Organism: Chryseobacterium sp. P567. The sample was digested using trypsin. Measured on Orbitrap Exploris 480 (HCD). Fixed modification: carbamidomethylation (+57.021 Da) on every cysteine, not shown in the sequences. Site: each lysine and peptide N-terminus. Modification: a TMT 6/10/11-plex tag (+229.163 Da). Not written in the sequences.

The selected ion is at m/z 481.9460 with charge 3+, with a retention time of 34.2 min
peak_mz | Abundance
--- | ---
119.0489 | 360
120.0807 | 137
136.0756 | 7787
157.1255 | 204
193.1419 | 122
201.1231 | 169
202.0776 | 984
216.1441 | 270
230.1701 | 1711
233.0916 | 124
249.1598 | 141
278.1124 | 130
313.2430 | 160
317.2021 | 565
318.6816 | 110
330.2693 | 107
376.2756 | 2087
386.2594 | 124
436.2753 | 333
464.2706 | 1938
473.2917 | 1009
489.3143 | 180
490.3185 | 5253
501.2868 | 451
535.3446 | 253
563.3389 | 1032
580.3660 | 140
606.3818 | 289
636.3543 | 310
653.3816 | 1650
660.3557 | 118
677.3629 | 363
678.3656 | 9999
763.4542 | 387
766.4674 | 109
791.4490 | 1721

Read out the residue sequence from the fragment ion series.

Precursor m/z 481.9460 at 3+ works out to 1442.816 Da neutral mass.

y series from the C-terminal end, starting value H2O + H+ (19.018):
y1 376.2756: +357.2578 = K(+229.16)
y2 490.3185: +114.0429 = N
y3 653.3816: +163.0631 = Y
y4 766.4674: +113.0858 = L/I
Going from the last y ion to the whole peptide (MH+): 677.36 = an unassigned stretch

The b series goes from the N-terminus, and its starting value is a proton (1.007):
b1 317.2021: +316.1948 = S with the terminal +229.16
b2 464.2706: +147.0685 = F
b3 563.3389: +99.0683 = V
b4 678.3656: +115.0267 = D
b5 791.4490: +113.0834 = L/I
Step from the last b ion to MH+ less water: 634.36 = an unassigned stretch

The sequence assigned to this spectrum is SFVDLYNK, and its computed mass is 1442.818 Da. The masses do not tell L from I, so that choice is not read from the ladders.

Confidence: 99%
Fragment ions:
| m/z | ion |
|---|---|
| 120.08 | imm F |
| 136.08 | imm Y |
| 230.17 | whole tag |
| 278.11 | internal YN |
| 317.20 | b1 |
| 318.68 | y3-NH3++ |
| 376.28 | y1 |
| 436.28 | a2 |
| 464.27 | b2 |
| 473.29 | y2-NH3 |
| 490.32 | y2 |
| 535.34 | a3 |
| 563.34 | b3 |
| 636.35 | y3-NH3 |
| 653.38 | y3 |
| 660.36 | b4-H2O |
| 678.37 | b4 |
| 763.45 | a5 |
| 766.47 | y4 |
| 791.45 | b5 |